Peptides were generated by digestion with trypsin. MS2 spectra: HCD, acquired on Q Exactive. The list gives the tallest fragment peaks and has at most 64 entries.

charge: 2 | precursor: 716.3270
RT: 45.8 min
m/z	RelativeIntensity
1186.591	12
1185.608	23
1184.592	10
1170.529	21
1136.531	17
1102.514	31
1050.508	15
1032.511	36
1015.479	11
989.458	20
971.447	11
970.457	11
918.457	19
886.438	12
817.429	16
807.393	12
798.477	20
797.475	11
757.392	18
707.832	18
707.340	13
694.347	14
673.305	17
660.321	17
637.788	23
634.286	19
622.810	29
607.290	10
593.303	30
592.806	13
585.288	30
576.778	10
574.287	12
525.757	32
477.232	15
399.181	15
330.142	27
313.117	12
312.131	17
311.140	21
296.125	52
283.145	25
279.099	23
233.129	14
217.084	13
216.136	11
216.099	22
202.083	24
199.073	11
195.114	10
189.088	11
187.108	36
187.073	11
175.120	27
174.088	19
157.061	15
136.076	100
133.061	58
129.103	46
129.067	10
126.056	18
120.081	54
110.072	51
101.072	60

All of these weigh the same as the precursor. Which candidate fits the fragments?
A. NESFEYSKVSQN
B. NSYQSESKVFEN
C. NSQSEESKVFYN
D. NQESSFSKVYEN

Answer: C
Count of matched b and y ions: 1 for A, 3 for B, 10 for C and 3 for D.

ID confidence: confident
Ions assigned:
101.072 Imm-Q
120.081 Imm-F
133.061 y1+
136.076 Imm-Y
174.088 a2+
202.083 b2+
279.099 y2-NH3+
296.125 y2+
312.131 b3-H2O+
313.117 b3-NH3+
330.142 b3+
757.392 y6+
886.438 y7+
971.447 b9-H2O+
989.458 b9+
1015.479 y8+
1102.514 y9+
1136.531 b10+